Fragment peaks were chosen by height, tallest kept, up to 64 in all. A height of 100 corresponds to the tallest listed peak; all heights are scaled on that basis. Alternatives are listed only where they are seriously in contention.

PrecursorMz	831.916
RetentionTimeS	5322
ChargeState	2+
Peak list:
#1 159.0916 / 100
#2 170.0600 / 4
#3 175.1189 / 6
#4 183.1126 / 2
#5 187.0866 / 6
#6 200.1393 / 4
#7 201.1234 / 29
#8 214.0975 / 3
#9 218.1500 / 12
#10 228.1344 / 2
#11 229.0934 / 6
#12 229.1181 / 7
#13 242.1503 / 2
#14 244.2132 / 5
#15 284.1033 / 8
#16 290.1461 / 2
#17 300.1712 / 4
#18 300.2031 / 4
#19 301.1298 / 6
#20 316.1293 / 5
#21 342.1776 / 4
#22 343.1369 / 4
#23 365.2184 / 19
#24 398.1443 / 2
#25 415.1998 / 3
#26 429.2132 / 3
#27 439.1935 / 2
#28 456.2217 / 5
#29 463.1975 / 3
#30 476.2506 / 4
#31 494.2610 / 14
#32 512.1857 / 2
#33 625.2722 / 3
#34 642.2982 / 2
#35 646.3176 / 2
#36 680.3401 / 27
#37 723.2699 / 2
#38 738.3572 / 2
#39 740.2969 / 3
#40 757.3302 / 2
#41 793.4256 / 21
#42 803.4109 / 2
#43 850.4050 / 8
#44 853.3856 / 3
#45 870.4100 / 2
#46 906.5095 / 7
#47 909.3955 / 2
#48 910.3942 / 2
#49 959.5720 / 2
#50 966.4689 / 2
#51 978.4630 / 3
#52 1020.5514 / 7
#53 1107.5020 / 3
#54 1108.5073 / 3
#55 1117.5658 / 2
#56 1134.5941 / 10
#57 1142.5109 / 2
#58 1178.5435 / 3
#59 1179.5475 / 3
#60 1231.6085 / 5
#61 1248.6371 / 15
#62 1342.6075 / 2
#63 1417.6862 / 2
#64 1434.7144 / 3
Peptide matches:
1. DLWNNNIIWEFAK (prob. 99%)
Elemental formula: C79H111N19O21; Calculated monoisotopic mass: 1661.8202 Da; Matched intensity: 79%; Backbone bonds with an ion: 10 of 12; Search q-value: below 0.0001; Protein: Oxysterol binding protein, putative (EHI_023470, C4LUQ6); Location: 47-59; Species: Entamoeba histolytica; Observed mass: 1661.817 Da
Explained peaks: y2 (218.1500), y3 (365.2184), y4 (494.2610), y5 (680.3401), y6 (793.4256), y7 (906.5095), y8 (1020.5514), y9 (1134.5941), y10 (1248.6371), y11 (1434.7144), b2 (229.1181), b3 (415.1998), b6 (757.3302), b7 (870.4100), y2-H2O (200.1393), y4-H2O (476.2506), y9-NH3 (1117.5658), y10-NH3 (1231.6085), y11-NH3 (1417.6862), b5-H2O (625.2722), b6-NH3 (740.2969), b7-NH3 (853.3856), b8-NH3 (966.4689), a2 (201.1234), NI internal (228.1344), NN internal (229.0934), LW internal (300.1712), WN internal (301.1298), WE internal (316.1293), NNI internal (342.1776), NNN internal (343.1369), IWE internal (429.2132), NNNI internal (456.2217), WEF internal (463.1975), imm(W) (159.0916)

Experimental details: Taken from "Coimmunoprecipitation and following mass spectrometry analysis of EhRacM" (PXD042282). The sample under study is from Entamoeba histolytica HM-1:IMSS. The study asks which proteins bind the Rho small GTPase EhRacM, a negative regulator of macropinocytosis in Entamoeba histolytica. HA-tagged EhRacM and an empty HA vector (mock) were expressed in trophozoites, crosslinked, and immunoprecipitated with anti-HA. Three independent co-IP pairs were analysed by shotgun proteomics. Recorded for this sample: strain: HM-1:IMSS; material: trophozoites; genotype: empty vector (pEhEx-HA mock); treatment: DSP crosslinking; medium: BIS medium; extract: anti-HA co-immunoprecipitation eluate. Digested with trypsin. Instrument for these spectra: Orbitrap Fusion Lumos.